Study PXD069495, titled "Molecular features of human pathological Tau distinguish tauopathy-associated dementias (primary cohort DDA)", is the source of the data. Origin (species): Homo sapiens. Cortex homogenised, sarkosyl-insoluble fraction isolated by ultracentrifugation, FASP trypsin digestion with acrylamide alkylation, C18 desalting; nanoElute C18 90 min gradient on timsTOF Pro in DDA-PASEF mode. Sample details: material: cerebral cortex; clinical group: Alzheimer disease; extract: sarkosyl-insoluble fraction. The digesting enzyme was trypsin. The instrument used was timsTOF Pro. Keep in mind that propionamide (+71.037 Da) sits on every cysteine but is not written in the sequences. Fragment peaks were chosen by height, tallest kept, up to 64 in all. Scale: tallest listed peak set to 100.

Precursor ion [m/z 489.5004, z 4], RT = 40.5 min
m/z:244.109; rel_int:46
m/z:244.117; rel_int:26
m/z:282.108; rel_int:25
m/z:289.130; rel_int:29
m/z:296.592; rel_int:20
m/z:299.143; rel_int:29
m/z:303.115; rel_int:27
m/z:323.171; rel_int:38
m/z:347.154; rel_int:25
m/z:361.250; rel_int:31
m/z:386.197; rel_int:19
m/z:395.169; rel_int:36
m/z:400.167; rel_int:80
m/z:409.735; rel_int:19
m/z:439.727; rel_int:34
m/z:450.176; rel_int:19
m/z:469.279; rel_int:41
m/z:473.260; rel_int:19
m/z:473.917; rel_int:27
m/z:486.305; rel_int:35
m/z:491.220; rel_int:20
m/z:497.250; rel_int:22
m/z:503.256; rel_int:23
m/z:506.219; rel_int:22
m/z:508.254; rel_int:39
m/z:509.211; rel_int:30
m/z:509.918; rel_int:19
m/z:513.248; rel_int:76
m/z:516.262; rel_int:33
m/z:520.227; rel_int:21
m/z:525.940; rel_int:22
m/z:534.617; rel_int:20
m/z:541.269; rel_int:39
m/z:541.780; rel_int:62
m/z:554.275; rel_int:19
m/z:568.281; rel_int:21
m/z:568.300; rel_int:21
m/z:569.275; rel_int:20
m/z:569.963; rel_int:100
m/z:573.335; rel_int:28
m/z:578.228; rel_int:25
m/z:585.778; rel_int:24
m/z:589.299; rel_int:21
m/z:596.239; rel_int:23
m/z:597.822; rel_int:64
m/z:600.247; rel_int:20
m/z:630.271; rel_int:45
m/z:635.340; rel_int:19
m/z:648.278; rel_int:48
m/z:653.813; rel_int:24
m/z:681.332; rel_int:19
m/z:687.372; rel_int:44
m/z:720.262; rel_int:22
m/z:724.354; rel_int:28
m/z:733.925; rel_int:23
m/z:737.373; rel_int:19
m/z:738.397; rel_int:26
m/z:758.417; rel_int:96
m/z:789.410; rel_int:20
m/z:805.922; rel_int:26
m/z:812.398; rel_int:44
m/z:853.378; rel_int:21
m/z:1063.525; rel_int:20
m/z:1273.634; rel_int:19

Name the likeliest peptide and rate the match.
FTPCQLLADHANSPNKK (99%)

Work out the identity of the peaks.
y7: 758.417
int(PCQ): 400.167
int(PCQL): 513.248
y11++: 597.822
b5: 648.278
b5-H2O: 630.271
y6: 687.372
y4-NH3: 469.279
y10++: 541.269
int(ADHA): 395.169
y4: 486.305
y8-NH3++: 439.727
y5: 573.335
y9-NH3++: 497.250
b4: 520.227
y11-NH3++: 589.299
y10-H2O: 1063.525

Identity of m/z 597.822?
Assignment for m/z 597.822: y11++, i.e. the last 11 residues (LADHANSPNKK), charge 2+.

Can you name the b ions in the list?
b4 and b5.